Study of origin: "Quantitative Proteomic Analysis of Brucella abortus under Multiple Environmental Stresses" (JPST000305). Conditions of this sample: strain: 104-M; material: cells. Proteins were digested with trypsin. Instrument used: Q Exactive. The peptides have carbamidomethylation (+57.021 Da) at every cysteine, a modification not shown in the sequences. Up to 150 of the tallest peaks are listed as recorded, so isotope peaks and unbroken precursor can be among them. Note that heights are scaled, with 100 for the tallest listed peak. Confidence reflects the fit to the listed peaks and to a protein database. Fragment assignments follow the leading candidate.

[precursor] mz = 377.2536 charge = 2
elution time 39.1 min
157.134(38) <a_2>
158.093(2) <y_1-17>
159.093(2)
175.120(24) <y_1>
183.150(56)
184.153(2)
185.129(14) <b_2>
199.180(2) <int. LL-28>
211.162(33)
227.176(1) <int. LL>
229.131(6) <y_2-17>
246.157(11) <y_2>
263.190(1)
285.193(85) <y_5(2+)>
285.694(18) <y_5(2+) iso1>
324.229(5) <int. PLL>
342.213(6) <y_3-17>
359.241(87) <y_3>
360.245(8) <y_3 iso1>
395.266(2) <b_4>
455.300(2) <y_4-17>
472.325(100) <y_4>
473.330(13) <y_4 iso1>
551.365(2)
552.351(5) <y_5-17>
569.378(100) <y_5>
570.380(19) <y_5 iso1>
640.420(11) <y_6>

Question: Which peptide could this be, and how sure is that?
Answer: LAPLLAR
P(correct): 99%
Other contenders: -

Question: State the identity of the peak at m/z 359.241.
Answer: m/z 359.241 is assigned as y_3, that is, the last 3 residues (LAR), charge 1+.